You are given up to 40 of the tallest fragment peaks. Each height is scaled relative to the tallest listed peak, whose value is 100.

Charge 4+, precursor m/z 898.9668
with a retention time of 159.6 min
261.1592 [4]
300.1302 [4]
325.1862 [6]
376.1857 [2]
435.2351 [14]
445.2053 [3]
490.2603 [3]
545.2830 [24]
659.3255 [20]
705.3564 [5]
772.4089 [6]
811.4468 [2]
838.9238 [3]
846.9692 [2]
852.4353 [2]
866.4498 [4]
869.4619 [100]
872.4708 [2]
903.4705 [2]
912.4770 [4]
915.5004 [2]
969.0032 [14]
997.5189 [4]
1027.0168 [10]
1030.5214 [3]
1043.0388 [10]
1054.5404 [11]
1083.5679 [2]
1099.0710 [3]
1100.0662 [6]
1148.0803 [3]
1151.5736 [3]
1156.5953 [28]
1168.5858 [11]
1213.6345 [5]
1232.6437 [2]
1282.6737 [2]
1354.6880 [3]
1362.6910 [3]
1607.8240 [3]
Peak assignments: 545.2830 (y4), 659.3255 (y5 +N), 772.4089 (y6 +I), 869.4619 (y7 +P), 435.2351 (y7 2+), 997.5189 (y8 +Q), 1054.5404 (y9 +G), 1168.5858 (y10 +N), 261.1592 (b2 +IF), 376.1857 (b3 +N(+0.98)), 705.3564 (b7), 915.5004 (b9 +PI), 1030.5214 (b10 +D), 811.4468 (b16 2+), 846.9692 (b17 2+ +A), 969.0032 (b19 2+ +ED), 1099.0710 (b21 2+ +FL), 1156.5953 (b22 2+ +D), 1362.6910 (b26 2+), 852.4353 (y7-NH3), 490.2603 (y8-H2O 2+), 1148.0803 (b22-NH3 2+), 300.1302 (int. NGQ), 325.1862 (int. PIN)
Likeliest peptide: IFN(+0.98)GSGKPIDKGPPVLAEDFLDINGQPINPWSR [high]
PTMs: deamidation on N3
Formula: C164H250N42O49
Intensity explained: 81%
Bonds covered: 17 of 32
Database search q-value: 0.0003
Protein match: V-type proton ATPase subunit B 1 (vha-12, Q19626)
Observed mass: 3591.838 Da
Order not fixed by the main ion series: I1-F2, G4-K7, P8-I9, K11-L16, E18-D19, F20-L21, P30-R33

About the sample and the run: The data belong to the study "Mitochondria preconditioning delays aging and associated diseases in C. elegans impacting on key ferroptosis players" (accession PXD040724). Species: Caenorhabditis elegans. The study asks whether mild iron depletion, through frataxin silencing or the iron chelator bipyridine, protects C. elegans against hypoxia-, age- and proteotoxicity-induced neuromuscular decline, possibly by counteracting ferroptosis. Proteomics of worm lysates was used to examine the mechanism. The sample: material: whole worms; extract: tryptic digest of worm lysate. Proteolysis: trypsin. What were the spectra measured on? Q Exactive.